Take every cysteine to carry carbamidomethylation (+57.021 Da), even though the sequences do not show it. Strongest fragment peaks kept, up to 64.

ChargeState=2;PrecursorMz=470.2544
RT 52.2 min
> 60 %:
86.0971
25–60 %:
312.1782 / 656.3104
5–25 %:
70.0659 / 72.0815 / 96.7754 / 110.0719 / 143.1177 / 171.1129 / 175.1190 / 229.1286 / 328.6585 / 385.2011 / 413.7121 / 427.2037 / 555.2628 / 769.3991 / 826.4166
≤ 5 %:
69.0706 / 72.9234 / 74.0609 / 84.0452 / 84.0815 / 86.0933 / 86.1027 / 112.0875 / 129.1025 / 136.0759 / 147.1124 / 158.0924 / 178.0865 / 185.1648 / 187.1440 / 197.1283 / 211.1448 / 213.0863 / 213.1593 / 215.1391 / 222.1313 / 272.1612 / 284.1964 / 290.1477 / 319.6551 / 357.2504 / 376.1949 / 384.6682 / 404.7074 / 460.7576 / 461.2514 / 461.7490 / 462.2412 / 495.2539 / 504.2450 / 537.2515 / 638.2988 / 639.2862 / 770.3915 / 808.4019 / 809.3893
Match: LGITQDHR
Est. probability: 0.99
Mods: none
Matched intensity: 84%
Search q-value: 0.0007
Measured neutral mass: 938.494 Da
Order taken from the database: none
Marked peaks: 86.0971 Imm-L/I, 656.3104 y5, 312.1782 y2, 175.1190 y1, 413.7121 y7²⁺, 328.6585 y5²⁺, 826.4166 y7, 171.1129 b2, 555.2628 y4, 143.1177 a2, 385.2011 y6²⁺, 427.2037 y3, 769.3991 y6, 110.0719 Imm-H, 404.7074 y7-H2O²⁺, 74.0609 Imm-T, 158.0924 y1-NH3, 284.1964 b3, 461.2514 parent-H2O²⁺, 84.0452 Imm-Q-NH3, 272.1612 internal-GIT, 639.2862 y5-NH3, 215.1391 internal-IT, 319.6551 y5-H2O²⁺, 187.1440 internal-IT-CO, 376.1949 y6-H2O²⁺, 808.4019 y7-H2O, 197.1283 internal-IT-H2O, 537.2515 y4-H2O, 638.2988 y5-H2O, 112.0875 Imm-R-NH3, 809.3893 y7-NH3

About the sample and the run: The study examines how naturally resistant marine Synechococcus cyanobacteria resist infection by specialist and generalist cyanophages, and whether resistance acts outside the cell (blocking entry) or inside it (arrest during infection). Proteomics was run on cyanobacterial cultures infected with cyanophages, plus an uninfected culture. Sample details: organism: Synechococcus; treatment: cyanophage infection. Cleaved with trypsin. Instrument: Q Exactive; fragmentation: HCD.